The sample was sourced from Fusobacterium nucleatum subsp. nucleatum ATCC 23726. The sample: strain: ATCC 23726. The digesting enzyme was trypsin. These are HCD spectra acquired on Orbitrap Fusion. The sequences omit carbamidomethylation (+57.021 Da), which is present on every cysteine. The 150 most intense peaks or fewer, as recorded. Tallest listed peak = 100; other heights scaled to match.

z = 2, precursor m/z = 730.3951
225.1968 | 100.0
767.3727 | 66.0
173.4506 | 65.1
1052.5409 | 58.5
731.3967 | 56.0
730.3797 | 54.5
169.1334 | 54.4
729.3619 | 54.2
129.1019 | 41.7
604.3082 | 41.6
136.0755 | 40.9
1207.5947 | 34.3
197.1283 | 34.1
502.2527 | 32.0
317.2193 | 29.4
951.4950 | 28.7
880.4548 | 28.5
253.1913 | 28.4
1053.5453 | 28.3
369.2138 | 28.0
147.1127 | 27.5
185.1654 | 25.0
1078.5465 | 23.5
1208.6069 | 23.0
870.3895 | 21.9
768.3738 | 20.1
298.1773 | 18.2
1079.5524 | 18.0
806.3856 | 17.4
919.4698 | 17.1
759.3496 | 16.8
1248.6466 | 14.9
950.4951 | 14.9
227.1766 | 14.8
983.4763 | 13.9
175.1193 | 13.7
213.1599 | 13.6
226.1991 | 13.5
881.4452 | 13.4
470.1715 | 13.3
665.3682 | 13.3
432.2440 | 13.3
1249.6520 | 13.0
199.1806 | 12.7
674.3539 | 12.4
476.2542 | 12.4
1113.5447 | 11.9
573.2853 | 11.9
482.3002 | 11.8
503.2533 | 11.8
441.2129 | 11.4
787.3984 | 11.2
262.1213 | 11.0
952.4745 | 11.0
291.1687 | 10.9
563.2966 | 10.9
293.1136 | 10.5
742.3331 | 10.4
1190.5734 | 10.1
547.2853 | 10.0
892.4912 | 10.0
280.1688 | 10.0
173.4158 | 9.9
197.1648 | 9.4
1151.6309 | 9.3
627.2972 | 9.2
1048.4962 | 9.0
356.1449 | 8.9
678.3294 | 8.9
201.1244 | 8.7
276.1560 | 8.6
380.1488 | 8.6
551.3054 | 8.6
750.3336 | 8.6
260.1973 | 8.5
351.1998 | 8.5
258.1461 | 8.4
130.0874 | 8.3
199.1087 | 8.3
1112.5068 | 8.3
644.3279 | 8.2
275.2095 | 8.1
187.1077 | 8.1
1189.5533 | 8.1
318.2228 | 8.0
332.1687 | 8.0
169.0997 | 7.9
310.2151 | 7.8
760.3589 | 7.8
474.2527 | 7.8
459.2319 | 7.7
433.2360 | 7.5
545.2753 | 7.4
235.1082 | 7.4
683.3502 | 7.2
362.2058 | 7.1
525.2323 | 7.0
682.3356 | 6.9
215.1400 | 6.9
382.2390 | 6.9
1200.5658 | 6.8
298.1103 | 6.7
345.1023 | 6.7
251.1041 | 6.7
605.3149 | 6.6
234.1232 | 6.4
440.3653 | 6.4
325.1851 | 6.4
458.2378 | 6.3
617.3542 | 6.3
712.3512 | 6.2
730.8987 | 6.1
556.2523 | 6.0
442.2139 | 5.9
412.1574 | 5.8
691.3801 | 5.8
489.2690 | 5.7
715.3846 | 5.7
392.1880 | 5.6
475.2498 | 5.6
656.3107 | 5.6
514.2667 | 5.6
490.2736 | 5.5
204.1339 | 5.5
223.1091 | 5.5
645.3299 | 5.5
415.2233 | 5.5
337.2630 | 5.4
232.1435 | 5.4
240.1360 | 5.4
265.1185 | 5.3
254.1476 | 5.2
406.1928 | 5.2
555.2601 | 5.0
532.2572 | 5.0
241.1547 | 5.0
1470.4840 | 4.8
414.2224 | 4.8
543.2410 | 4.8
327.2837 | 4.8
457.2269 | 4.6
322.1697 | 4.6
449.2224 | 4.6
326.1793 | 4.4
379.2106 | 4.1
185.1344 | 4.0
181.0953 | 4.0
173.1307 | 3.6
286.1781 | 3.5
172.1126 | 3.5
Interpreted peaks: 147.1127: y1 | 275.2095: y2 | 665.3682: y5 | 892.4912: y7 | 1078.5465: y9 | 1207.5947: y10 | 604.3082: y10++ | 253.1913: b2 | 382.2390: b3 | 682.3356: b6 | 129.1019: y1-H2O | 130.0874: y1-NH3 | 1190.5734: y10-NH3 | 225.1968: a2 | 226.1991: a2 M+1 | 1079.5524: y9 M+1 | 1208.6069: y10 M+1
Rank 1: [Delta:H(2)C(2)]-LLEGENINFEKK [0.80]
Observed mass: 1458.776 Da